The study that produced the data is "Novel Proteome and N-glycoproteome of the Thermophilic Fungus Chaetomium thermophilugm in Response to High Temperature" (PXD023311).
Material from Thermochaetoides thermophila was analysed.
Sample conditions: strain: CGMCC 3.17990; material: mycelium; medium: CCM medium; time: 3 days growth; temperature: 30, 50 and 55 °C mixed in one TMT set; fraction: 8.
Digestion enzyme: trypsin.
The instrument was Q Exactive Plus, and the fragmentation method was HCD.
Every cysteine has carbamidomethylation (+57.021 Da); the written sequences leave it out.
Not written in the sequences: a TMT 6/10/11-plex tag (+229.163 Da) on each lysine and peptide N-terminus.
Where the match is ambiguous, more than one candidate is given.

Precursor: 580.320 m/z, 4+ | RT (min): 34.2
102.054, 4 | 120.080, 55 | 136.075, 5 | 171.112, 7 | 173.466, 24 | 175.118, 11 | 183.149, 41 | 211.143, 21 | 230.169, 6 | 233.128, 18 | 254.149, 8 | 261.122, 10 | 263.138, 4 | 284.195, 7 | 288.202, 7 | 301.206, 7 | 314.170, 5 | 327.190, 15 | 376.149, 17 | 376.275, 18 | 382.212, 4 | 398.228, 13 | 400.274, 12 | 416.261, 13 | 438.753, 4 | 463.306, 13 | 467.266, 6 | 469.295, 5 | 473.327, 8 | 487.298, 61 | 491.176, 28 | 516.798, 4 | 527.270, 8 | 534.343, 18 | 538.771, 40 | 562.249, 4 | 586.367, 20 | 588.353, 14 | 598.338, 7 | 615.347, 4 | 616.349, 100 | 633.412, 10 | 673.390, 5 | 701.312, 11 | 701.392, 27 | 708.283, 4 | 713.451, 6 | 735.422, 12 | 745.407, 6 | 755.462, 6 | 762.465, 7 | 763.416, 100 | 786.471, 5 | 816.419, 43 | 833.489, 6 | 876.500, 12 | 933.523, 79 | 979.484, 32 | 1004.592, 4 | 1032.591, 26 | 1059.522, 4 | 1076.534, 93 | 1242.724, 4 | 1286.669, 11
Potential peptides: {"AVSEFLGVPLPYDDVAQLR": "very strong, 99%"}
Formula: C104[13C]4H169N24[15N]O31 | Share of listed intensity explained: 77% | Bond coverage: 15 of 18 | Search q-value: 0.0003 | Measured neutral mass: 2317.251 Da
Peak identities:
102.054, 4 Imm-E | 120.080, 55 Imm-F | 136.075, 5 Imm-Y | 171.112, 7 int(LG) | 173.466, 24 n/a | 175.118, 11 y_1 | 183.149, 41 int(PL-CO) | 211.143, 21 int(PL) | 230.169, 6 tag ion | 233.128, 18 int(PY-CO) | 254.149, 8 int(GVP) | 261.122, 10 int(PY) | 263.138, 4 n/a | 284.195, 7 n/a | 288.202, 7 y_2 | 301.206, 7 b_1 | 314.170, 5 n/a | 327.190, 15 n/a | 376.149, 17 int(PYD) | 376.275, 18 n/a | 382.212, 4 n/a | 398.228, 13 n/a | 400.274, 12 b_2 | 416.261, 13 y_3 | 438.753, 4 n/a | 463.306, 13 n/a | 467.266, 6 n/a | 469.295, 5 b_3-H2O | 473.327, 8 n/a | 487.298, 61 n/a | 491.176, 28 int(PYDD) | 516.798, 4 n/a | 527.270, 8 n/a | 534.343, 18 n/a | 538.771, 40 y_9^2+ | 562.249, 4 n/a | 586.367, 20 y_5 | 588.353, 14 a_4 | 598.338, 7 b_4-H2O | 615.347, 4 n/a | 616.349, 100 b_4 | 633.412, 10 n/a | 673.390, 5 n/a | 701.312, 11 int(PLPYDD) | 701.392, 27 y_6 | 708.283, 4 n/a | 713.451, 6 n/a | 735.422, 12 a_5 | 745.407, 6 b_5-H2O | 755.462, 6 n/a | 762.465, 7 n/a | 763.416, 100 b_5 | 786.471, 5 n/a | 816.419, 43 y_7 | 833.489, 6 n/a | 876.500, 12 b_6 | 933.523, 79 b_7 | 979.484, 32 y_8 | 1004.592, 4 a_8 | 1032.591, 26 b_8 | 1059.522, 4 n/a | 1076.534, 93 y_9 | 1242.724, 4 b_10 | 1286.669, 11 y_11